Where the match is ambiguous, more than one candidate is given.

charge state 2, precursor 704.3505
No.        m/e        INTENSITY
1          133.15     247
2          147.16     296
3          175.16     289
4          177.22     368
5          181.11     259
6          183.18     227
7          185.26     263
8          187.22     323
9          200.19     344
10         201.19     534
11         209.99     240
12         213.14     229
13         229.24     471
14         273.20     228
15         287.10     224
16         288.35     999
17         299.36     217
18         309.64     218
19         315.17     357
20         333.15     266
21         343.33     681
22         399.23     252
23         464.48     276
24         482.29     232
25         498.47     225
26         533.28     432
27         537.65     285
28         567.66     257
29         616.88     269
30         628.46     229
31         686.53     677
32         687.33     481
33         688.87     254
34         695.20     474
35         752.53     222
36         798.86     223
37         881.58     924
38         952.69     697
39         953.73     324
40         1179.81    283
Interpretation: VENLAEAFMDLR
How sure: very high
Precursor mass error: +0.0 ppm | Intensity explained: 48% | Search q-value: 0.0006 | Protein match: Protein translocase subunit SecA (secA, Q9RWU0) | Residues: 37-48 | Taxon: Deinococcus radiodurans | Order not shown by the fragments: V1-E2, A7-D10
Labelled peaks: 175.16 [y1] | 201.19 [a2] | 229.24 [b2] | 288.35 [y2] | 315.17 [a3] | 343.33 [b3] | 533.28 [y9^2+] | 628.46 [a6] | 695.20 [parent-H2O^2+] | 752.53 [y6] | 881.58 [y7] | 952.69 [y8] | 953.73 [y8 M+1] | 1179.81 [y10]

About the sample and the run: The sample was sourced from Deinococcus radiodurans R1 = ATCC 13939 = DSM 20539. Sample details: strain: R1 (ATCC 13939); material: whole-cell lysate; genotype: wild type; treatment: 8-oxoG-modified RNA bait; medium: TGY; time: harvested at OD600 0.8; extract: RNA affinity pull-down eluate. The peptides come from proteins digested with trypsin. The peptide ions were fragmented by HCD. The fragment scans are low resolution (about ±0.5 m/z).